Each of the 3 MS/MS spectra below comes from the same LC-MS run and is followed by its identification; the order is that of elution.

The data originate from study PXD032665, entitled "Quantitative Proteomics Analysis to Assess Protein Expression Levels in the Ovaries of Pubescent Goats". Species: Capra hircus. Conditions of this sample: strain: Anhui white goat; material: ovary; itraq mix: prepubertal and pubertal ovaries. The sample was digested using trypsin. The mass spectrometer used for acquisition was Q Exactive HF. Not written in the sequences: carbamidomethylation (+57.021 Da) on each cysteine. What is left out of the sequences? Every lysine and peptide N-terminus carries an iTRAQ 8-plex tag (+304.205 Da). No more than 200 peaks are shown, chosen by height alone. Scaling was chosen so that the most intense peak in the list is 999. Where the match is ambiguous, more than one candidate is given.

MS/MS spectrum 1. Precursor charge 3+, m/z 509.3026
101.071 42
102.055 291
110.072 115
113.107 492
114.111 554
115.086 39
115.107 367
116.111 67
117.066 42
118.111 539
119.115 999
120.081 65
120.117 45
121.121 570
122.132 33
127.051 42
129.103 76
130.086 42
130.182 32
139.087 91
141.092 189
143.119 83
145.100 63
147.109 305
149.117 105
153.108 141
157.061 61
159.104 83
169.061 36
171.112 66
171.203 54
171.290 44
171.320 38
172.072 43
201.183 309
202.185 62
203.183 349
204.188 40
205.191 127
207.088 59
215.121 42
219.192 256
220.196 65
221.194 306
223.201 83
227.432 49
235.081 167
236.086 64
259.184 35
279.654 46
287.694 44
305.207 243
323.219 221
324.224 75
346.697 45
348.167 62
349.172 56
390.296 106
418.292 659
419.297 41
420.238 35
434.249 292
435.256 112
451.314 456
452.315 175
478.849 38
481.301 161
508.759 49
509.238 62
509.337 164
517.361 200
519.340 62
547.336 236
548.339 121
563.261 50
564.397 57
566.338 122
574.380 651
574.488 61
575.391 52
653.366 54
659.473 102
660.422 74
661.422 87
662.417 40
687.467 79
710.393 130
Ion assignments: 451.314 y1+, 566.338 y2+, 653.366 y3+, 710.393 y4+, 418.292 b1+, 517.361 b2+, 574.380 b3+, 687.467 b4+, 346.697 y4-H2O++, 390.296 a1+, 659.473 a4+, 102.055 E immonium, 305.207 whole tag, 113.107 tag reporter, 114.111 tag reporter, 115.107 tag reporter, 116.111 tag reporter, 118.111 tag reporter, 119.115 tag reporter, 120.117 tag reporter, 121.121 tag reporter, 419.297 b1+ 13C, 452.315 y1+ 13C
Candidate: LVGLEGSDK - confident, 98%
Error: -7.4 ppm; From protein: Ficolin 1 (FCN1, A0A8C2QV48); Residues: 38-46

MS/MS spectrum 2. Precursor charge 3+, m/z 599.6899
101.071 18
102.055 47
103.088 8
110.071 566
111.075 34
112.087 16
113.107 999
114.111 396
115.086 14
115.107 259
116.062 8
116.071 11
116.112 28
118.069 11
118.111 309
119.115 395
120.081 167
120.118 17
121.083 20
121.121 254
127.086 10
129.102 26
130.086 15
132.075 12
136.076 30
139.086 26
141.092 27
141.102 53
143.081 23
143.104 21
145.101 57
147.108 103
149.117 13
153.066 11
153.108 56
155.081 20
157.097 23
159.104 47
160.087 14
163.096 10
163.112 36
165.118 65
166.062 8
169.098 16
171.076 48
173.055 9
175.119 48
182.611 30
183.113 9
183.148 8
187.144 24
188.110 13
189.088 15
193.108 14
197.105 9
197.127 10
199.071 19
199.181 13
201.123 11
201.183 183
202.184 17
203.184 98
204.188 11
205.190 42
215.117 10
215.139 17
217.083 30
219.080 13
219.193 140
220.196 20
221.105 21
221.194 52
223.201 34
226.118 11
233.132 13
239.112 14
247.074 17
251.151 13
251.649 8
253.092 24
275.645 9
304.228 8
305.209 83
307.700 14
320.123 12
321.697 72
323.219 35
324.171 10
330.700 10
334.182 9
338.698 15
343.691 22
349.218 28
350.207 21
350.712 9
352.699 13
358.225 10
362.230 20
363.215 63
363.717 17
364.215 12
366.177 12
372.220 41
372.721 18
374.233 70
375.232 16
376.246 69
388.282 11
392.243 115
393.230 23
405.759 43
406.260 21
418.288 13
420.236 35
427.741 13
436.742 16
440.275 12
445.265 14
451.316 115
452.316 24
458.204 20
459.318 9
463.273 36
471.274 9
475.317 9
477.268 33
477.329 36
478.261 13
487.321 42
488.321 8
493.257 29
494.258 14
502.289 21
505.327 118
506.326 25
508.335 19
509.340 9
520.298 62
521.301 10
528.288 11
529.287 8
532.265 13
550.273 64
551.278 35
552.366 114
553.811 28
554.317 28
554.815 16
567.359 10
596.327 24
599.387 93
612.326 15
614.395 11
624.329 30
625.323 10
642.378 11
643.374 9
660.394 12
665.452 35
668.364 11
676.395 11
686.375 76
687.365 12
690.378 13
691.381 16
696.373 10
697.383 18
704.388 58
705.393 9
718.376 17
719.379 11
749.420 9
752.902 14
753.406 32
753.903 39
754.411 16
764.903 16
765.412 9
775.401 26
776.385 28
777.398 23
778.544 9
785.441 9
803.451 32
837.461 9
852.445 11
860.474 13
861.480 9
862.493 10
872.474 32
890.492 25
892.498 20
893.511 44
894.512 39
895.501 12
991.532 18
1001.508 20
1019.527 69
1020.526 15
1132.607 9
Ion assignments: 451.316 y1+, 552.366 y2+, 665.452 y3+, 778.544 y4+, 376.246 b1+, 463.273 b2+, 520.298 b3+, 704.388 b5+, 803.451 b6+, 890.492 b7+, 1019.527 b8+, 1132.607 b9+, 445.265 b2-H2O+, 502.289 b3-H2O+, 686.375 b5-H2O+, 785.441 b6-H2O+, 872.474 b7-H2O+, 1001.508 b8-H2O+, 676.395 a5+, 862.493 a7+, 991.532 a8+, 102.055 E immonium, 305.209 whole tag, 113.107 tag reporter, 114.111 tag reporter, 115.107 tag reporter, 116.112 tag reporter, 118.111 tag reporter, 119.115 tag reporter, 120.118 tag reporter, 121.121 tag reporter, 452.316 y1+ 13C, 521.301 b3+ 13C, 705.393 b5+ 13C, 1020.526 b8+ 13C
Candidate: ASGPSVSELITK - confident, 99%
Error: -1.5 ppm; From protein: H15 domain-containing protein (LOC102181348, A0A452E7H3); Residues: 35-46

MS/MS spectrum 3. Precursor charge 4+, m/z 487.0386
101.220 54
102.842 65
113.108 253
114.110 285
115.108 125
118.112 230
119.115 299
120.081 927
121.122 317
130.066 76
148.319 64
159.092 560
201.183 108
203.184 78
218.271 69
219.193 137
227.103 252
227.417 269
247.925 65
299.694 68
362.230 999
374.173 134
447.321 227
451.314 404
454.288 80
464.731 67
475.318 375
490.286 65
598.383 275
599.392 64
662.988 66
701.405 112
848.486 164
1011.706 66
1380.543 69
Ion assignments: 451.314 y1+, 598.383 y2+, 299.694 y2++, 362.230 b1+, 475.318 b2+, 701.405 b4+, 848.486 b5+, 447.321 a2+, 227.103 int PE, 159.092 W immonium, 113.108 tag reporter, 114.110 tag reporter, 115.108 tag reporter, 118.112 tag reporter, 119.115 tag reporter, 121.122 tag reporter, 599.392 y2+ 13C
Candidate: GIPEFWLTVFK - fairly confident, 90%
Error: -4.2 ppm